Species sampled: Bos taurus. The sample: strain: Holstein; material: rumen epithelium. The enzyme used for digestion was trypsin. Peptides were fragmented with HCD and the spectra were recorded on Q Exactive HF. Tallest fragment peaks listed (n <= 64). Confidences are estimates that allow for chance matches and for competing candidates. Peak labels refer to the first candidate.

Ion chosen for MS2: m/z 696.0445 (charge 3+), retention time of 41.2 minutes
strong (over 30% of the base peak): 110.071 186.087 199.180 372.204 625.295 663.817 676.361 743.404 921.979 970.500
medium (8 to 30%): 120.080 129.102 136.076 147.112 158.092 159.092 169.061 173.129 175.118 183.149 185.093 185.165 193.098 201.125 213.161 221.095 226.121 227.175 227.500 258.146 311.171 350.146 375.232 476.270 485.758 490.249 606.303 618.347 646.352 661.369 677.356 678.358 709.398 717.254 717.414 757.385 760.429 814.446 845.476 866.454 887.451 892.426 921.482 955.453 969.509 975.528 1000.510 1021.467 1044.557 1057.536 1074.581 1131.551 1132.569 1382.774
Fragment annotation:
147.112 y1+ +K
476.270 y4+ +SLE
618.347 y6+ +AA
717.414 y7+ +V
845.476 y8+ +Q
1044.557 y10+ +AQ
1382.774 y13+ +PQI
760.429 y14++ +H
866.454 y16++ +PD
227.175 b2+ +LI
970.500 b18++
129.102 y1-H2O+
258.146 y2-H2O+
921.482 y17-H2O++
921.979 y17-NH3++
676.361 b12-H2O++
199.180 a2+
350.146 internal-PDH
110.071 Imm-H
Best candidate: LIQPDHPQIAQQVAASLEK, confident, 99%
Mods: none
Monoisotopic mass: 2085.1219 Da
Mass error: -4.9 ppm
Bonds covered: 10 of 18
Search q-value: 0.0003
Species: Bos taurus
Neutral mass: 2085.112 Da
Residues whose order the peaks leave open: P4-D5, P7-I9, A10-Q11, S16-E18